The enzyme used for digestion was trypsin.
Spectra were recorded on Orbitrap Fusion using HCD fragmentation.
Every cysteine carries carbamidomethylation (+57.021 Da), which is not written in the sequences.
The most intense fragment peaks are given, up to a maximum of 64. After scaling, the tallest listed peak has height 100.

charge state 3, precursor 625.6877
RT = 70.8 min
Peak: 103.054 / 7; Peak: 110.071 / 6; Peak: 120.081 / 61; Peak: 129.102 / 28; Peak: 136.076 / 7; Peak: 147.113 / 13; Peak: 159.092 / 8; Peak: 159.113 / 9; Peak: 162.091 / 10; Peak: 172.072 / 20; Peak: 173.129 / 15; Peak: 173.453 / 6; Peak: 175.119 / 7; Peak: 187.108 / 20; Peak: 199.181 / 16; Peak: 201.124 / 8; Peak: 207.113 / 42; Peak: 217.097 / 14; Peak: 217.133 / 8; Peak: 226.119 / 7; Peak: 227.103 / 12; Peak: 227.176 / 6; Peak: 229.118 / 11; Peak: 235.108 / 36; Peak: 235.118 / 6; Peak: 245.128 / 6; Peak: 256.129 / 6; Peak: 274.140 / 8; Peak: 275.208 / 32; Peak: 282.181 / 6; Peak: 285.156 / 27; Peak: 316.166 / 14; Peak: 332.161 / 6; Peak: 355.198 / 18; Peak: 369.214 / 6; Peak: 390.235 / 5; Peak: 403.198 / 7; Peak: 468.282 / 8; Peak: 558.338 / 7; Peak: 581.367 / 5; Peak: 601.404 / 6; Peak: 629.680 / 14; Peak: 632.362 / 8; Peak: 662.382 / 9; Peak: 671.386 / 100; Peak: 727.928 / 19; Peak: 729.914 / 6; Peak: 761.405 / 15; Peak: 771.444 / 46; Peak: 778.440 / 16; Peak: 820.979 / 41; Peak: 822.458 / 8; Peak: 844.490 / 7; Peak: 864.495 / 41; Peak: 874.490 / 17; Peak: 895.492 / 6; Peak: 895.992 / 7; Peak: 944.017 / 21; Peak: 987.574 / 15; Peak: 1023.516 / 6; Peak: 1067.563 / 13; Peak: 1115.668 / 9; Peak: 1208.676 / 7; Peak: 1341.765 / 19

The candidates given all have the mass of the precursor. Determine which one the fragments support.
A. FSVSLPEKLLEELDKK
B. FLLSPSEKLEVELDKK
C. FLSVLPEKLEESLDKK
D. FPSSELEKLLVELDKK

Option A. Matched b and y ion counts: 16 for A, 6 for B, 4 for C and 7 for D.

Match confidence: very high, 99%
Fragment assignments: 120.081 = imm F; 129.102 = y1-H2O; 147.113 = y1; 173.129 = internal-SL-CO; 187.108 = y3-NH3^2; 199.181 = internal-LL-CO; 201.124 = internal-SL; 207.113 = a2; 217.097 = b2-H2O; 227.103 = internal-PE; 227.176 = internal-LL; 229.118 = internal-LD; 235.108 = b2; 256.129 = internal-SVS-H2O; 274.140 = internal-SVS; 275.208 = y2; 316.166 = b3-H2O; 355.198 = internal-PEK; 390.235 = y3; 403.198 = b4-H2O; 468.282 = internal-LPEK; 558.338 = y9^2; 581.367 = internal-PEKLL; 632.362 = y5; 662.382 = y11-H2O^2; 671.386 = y11^2; 727.928 = y12^2; 761.405 = y6; 771.444 = y13^2; 820.979 = y14^2; 864.495 = y15^2; 874.490 = y7; 987.574 = y8; 1115.668 = y9; 1341.765 = y11